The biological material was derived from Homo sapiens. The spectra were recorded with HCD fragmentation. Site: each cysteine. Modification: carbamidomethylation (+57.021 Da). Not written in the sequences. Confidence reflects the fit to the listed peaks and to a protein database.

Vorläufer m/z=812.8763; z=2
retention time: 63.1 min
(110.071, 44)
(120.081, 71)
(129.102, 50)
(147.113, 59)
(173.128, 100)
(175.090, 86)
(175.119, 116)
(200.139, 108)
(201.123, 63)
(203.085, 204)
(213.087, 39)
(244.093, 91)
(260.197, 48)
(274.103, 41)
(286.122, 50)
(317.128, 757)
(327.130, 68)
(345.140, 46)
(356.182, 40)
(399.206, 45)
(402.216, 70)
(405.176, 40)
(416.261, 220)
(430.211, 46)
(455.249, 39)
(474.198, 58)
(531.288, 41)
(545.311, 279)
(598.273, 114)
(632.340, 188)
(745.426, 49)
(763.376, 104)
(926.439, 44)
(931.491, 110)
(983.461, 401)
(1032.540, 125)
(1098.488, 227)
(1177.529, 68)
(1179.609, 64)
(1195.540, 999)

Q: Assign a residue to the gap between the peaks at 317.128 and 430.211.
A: Delta = 113.083; match: leucine or isoleucine (L/I) (residue mass 113.084).

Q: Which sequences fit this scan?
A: MANLPN[+0.9840]GYMTDLQR
Certainty: very high

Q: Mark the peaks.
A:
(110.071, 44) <?>
(120.081, 71) <?>
(129.102, 50) <?>
(147.113, 59) <?>
(173.128, 100) <?>
(175.090, 86) <a2>
(175.119, 116) <y1>
(200.139, 108) <?>
(201.123, 63) <?>
(203.085, 204) <b2>
(213.087, 39) <int PN[+0.9840]>
(244.093, 91) <?>
(260.197, 48) <?>
(274.103, 41) <?>
(286.122, 50) <?>
(317.128, 757) <b3>
(327.130, 68) <?>
(345.140, 46) <?>
(356.182, 40) <?>
(399.206, 45) <?>
(402.216, 70) <a4>
(405.176, 40) <?>
(416.261, 220) <y3>
(430.211, 46) <b4>
(455.249, 39) <?>
(474.198, 58) <?>
(531.288, 41) <y4>
(545.311, 279) <?>
(598.273, 114) <y10²⁺>
(632.340, 188) <y5>
(745.426, 49) <?>
(763.376, 104) <y6>
(926.439, 44) <y7>
(931.491, 110) <?>
(983.461, 401) <y8>
(1032.540, 125) <?>
(1098.488, 227) <y9>
(1177.529, 68) <y10-H2O>
(1179.609, 64) <?>
(1195.540, 999) <y10>

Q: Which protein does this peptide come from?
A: Synapsin-1 (SYN1, P17600), residues 14 to 27; the same sequence is also encoded elsewhere (other genes: 1).

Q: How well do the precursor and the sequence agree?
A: The calculated m/z is 812.8765, so the error is -0.3 ppm.